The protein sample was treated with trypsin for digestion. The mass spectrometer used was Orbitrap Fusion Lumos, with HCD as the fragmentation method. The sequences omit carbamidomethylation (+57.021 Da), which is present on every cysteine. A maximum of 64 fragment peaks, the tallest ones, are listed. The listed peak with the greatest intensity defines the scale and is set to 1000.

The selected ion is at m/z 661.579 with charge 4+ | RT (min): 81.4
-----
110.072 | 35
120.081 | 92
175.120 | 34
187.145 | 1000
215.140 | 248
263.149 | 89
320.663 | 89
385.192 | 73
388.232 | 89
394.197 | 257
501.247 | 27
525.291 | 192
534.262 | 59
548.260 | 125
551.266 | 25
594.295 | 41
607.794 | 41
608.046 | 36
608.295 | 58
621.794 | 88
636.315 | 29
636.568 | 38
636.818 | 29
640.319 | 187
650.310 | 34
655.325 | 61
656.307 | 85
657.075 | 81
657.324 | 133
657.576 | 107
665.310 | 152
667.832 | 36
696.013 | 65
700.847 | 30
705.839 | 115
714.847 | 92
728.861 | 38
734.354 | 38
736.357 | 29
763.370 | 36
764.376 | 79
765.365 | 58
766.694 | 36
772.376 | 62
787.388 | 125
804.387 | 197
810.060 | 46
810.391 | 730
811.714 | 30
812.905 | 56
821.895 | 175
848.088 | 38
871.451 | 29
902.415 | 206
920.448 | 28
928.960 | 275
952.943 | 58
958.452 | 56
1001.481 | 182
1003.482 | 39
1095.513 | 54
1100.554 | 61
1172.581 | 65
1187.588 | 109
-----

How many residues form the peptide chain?
Number of residues: 22.

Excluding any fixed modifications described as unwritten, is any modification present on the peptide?
Yes. What should be reported: deamidation on N18.

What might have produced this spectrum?
TILDDLRTEDHFSVVDFN[Deamidated]HNVR, probability 99%

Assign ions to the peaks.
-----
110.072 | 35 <immonium H>
120.081 | 92 <immonium F>
175.120 | 34 <y1>
187.145 | 1000 <a2>
215.140 | 248 <b2>
263.149 | 89 <y4(2+)>
320.663 | 89 <y5(2+)>
385.192 | 73 <?>
388.232 | 89 <y3>
394.197 | 257 <y6(2+)>
501.247 | 27 <y8(2+)>
525.291 | 192 <y4>
534.262 | 59 <?>
548.260 | 125 <?>
551.266 | 25 <?>
594.295 | 41 <y10(2+)>
607.794 | 41 <?>
608.046 | 36 <y20(4+)>
608.295 | 58 <y20(4+) iso1>
621.794 | 88 <?>
636.315 | 29 <y21(4+)>
636.568 | 38 <y21(4+) iso1>
636.818 | 29 <y21(4+) iso2>
640.319 | 187 <y5>
650.310 | 34 <?>
655.325 | 61 <b11(2+)>
656.307 | 85 <?>
657.075 | 81 <parent-H2O(4+)>
657.324 | 133 <parent-NH3(4+)>
657.576 | 107 <parent-NH3(4+) iso1>
665.310 | 152 <?>
667.832 | 36 <y11(2+)>
696.013 | 65 <y17(3+)>
700.847 | 30 <?>
705.839 | 115 <?>
714.847 | 92 <?>
728.861 | 38 <b12(2+)>
734.354 | 38 <y18(3+)>
736.357 | 29 <y12(2+)>
763.370 | 36 <b13-H2O(2+)>
764.376 | 79 <?>
765.365 | 58 <?>
766.694 | 36 <?>
772.376 | 62 <b13(2+)>
787.388 | 125 <y6>
804.387 | 197 <?>
810.060 | 46 <?>
810.391 | 730 <y20(3+)>
811.714 | 30 <?>
812.905 | 56 <b14-H2O(2+)>
821.895 | 175 <?>
848.088 | 38 <y21(3+)>
871.451 | 29 <b15(2+)>
902.415 | 206 <y7>
920.448 | 28 <b16-NH3(2+)>
928.960 | 275 <b16(2+)>
952.943 | 58 <?>
958.452 | 56 <?>
1001.481 | 182 <y8>
1003.482 | 39 <?>
1095.513 | 54 <?>
1100.554 | 61 <y9>
1172.581 | 65 <b10>
1187.588 | 109 <y10>
-----